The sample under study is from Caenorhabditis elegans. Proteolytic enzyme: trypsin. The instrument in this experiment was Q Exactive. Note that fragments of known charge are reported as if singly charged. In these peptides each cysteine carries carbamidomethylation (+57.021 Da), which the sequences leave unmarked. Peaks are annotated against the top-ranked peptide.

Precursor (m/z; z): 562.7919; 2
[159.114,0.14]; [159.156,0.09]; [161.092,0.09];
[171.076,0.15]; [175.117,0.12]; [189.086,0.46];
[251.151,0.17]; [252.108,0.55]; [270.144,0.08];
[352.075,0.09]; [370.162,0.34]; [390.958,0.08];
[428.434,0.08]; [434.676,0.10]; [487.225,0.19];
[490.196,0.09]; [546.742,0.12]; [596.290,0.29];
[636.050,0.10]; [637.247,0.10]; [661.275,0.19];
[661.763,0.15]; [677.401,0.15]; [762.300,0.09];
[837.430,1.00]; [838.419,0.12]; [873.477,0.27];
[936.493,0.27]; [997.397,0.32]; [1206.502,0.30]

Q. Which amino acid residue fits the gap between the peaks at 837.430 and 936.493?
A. The difference is 99.063, which corresponds to valine (V), residue mass 99.068.

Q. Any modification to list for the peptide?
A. No, there is none to report.

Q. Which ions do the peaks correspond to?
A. 161.092 -> a2, 171.076 -> b2-H2O, 175.117 -> y1, 189.086 -> b2, 270.144 -> b3-H2O, 677.401 -> y5, 837.430 -> y6, 936.493 -> y7

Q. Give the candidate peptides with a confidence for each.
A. TSVCLEFIR
Confidence: confident

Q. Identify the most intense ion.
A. The m/z 837.430 peak is y6, meaning the last 6 residues (CLEFIR), charge 1+.